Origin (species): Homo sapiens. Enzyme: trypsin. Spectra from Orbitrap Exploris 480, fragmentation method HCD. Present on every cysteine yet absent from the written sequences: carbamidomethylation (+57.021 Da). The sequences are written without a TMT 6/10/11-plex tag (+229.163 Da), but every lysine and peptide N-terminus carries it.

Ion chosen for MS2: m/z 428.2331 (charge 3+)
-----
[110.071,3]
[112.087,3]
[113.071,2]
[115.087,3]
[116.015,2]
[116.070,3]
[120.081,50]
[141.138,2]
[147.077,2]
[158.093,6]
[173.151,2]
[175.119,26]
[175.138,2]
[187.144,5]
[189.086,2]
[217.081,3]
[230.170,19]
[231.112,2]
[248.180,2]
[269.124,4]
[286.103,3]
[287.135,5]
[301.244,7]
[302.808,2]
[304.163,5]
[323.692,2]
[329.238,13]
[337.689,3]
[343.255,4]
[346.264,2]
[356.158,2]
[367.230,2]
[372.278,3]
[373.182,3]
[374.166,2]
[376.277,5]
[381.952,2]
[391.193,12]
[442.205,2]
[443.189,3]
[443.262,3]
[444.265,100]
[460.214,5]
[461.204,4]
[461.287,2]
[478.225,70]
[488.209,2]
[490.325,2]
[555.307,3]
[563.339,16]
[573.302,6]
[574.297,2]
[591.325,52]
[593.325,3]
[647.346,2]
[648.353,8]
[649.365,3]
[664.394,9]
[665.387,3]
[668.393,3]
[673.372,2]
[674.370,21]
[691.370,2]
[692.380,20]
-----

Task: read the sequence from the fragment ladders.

The precursor ion at m/z 428.2331 carries charge 3+, so its neutral mass is 1281.677 Da.

Series: y; read from: C-terminus; start: water plus a proton (19.018):
y1 175.119: +156.101 = R
y2 304.163: +129.044 = E
y3 391.193: +87.030 = S
y4 478.225: +87.032 = S
MH+ - last y ion: 804.46 = a gap, left open

b series, reading in from the N-terminus, initial value a proton (1.007):
b1 329.238: +328.231 = V with the terminal +229.16
b2 444.265: +115.027 = D
b4 692.380: +248.115 = possibly F + T

Across the two ladders, b 692.380 to the complement of y 478.225: 113.09 = L/I

Together the steps give VD[248.115 Da]LSSER, with each open stretch written as its mass. L is written for L/I.

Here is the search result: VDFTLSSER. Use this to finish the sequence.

FT accounts for the 248.115 gap (calc. 248.116).
The peptide's calculated mass is 1281.677 Da.

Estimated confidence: high
Annotated peaks:
mz,ion
444.265,b2
478.225,y4
120.081,immonium F
175.119,y1
674.370,b4-H2O
692.380,b4
230.170,intact tag
563.339,a3
329.238,b1
391.193,y3
301.244,a1
158.093,y1-NH3
573.302,y5-H2O
287.135,y2-NH3
304.163,y2
460.214,y4-H2O
373.182,y3-H2O
112.087,immonium R-NH3
217.081,internal SE
374.166,y3-NH3
189.086,internal SE-CO